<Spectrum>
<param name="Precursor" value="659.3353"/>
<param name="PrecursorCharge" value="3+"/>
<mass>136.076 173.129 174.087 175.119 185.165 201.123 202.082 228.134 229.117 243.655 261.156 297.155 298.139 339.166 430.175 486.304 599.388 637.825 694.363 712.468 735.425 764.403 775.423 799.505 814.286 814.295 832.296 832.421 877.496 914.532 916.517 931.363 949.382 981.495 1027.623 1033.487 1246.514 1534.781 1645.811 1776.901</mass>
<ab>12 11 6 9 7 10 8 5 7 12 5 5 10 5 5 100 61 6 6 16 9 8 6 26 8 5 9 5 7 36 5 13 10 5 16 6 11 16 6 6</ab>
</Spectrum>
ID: SSGSGEGNSSVLDSIIPLTR (90%)
Chemical formula: C81H138N24O33
Monoisotopic mass: 1974.9858 Da
Precursor error: -0.9 ppm
Share of listed intensity explained: 65%
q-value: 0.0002
Order not fixed by the main ion series: S1-V11, P17-T19
Identified fragments: int(SI-CO) at 173.13 | int(NS-CO) at 174.09 | y1 at 175.12 | int(SI) at 201.12 | int(NS) at 202.08 | int(LD) at 229.12 | y4^2 at 243.66 | y4 at 486.30 | y5 at 599.39 | y6 at 712.47 | y7 at 799.51 | y8 at 914.53 | b11 at 949.38 | y9 at 1027.62 | b14-H2O at 1246.51

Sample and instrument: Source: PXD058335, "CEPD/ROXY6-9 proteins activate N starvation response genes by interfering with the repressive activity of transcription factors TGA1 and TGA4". The sample is from Arabidopsis thaliana. Experimental condition: strain: Col-0; material: root; treatment: biotin 150 µM, 1 h; extract: streptavidin pull-down of biotinylated proteins. The enzyme used for digestion was trypsin. Data acquired on Q Exactive HF. The peak lists were processed by MaxQuant, which moves fragments of known charge to their 1+ m/z.